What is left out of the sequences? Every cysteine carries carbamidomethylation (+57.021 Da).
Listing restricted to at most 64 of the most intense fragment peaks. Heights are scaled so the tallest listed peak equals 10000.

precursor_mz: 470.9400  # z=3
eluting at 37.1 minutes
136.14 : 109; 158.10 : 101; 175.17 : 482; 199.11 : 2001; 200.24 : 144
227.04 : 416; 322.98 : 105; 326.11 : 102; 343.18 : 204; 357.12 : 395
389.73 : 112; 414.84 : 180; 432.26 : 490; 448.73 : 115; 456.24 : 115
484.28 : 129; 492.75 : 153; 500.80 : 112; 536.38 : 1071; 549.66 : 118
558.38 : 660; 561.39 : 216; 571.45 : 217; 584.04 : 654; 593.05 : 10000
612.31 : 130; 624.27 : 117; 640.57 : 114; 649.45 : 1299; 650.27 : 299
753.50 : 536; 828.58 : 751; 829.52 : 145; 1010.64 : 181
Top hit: LILSRPAVEAGER, 99%
Modifications: none
What each peak is: 175.17 = y1 | 199.11 = a2 | 227.04 = b2 | 343.18 = y3-18 | 357.12 = y7-18(2+) | 432.26 = y4 | 536.38 = y10(2+) | 561.39 = y5 | 584.04 = y11-18(2+) | 593.05 = y11(2+) | 649.45 = y12(2+) | 828.58 = y8 | 829.52 = y8 isotope

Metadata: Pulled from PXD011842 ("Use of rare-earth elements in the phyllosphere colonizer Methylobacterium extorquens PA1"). The material is from Methylorubrum extorquens PA1. The study examines how rare-earth elements such as La3+ regulate methanol dehydrogenases and other proteins in the phyllosphere bacterium Methylobacterium extorquens PA1. Proteomes of bacteria recovered from Arabidopsis thaliana leaves (in planta) were compared with those of bacteria grown on plates, and La3+-regulated proteins were identified in defined media. Conditions of this sample: strain: PA1; material: bacterial cells. The proteins underwent trypsin digestion. Acquisition: HCD on Orbitrap Fusion. Low-resolution MS/MS; allow 0.5 m/z on fragment masses.